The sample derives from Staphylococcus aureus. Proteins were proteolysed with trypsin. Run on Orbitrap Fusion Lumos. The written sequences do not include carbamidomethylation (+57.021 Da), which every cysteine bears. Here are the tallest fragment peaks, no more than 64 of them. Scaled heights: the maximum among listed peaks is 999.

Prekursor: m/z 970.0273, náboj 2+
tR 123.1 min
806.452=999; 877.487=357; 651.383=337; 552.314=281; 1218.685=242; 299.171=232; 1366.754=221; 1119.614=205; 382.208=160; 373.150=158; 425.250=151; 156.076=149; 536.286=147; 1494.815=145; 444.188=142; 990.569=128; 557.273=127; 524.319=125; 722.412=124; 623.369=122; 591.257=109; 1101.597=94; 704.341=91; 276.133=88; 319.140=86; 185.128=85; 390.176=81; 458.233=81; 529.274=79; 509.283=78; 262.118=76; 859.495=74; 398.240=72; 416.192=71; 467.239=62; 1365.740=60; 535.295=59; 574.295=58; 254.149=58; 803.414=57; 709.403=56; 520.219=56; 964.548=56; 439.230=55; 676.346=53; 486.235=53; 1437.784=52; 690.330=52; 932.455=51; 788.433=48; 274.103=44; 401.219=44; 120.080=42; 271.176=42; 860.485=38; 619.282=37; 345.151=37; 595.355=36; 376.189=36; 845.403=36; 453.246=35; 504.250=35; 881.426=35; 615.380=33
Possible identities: {"LANFGAFVEIAPGVQGLVH": "confident"}
Modifications: none; Intensity explained: 61%; Cleavages seen: 11 of 18; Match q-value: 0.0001; Protein match: Small ribosomal subunit protein bS1 (rpsA, Q99U14); Position in protein: 289-307; Taxon: Staphylococcus aureus; Measured neutral mass: 1938.040 Da; Order not fixed by the main ion series: L1-A2, F4-A6, G13-Q15, G16-V18
Fragment annotation: 120.080 (Imm-F), 156.076 (y(1)), 185.128 (b(2)), 254.149 (internal PGV), 262.118 (internal NF), 271.176 (a(3)), 276.133 (internal FGA), 299.171 (b(3)), 319.140 (internal NFG), 382.208 (internal PGVQ), 390.176 (internal ANFG), 398.240 (internal VQGL), 425.250 (y(4)), 439.230 (internal PGVQG), 486.235 (b(5)-NH3), 536.286 (y(5)-NH3), 552.314 (internal PGVQGL), 557.273 (b(6)-NH3), 574.295 (b(6)), 704.341 (b(7)-NH3), 709.403 (y(7)), 803.414 (b(8)-NH3), 806.452 (y(8)), 877.487 (y(9)), 932.455 (b(9)-NH3), 990.569 (y(10)), 1101.597 (y(11)-H2O), 1119.614 (y(11)), 1218.685 (y(12)), 1365.740 (y(13))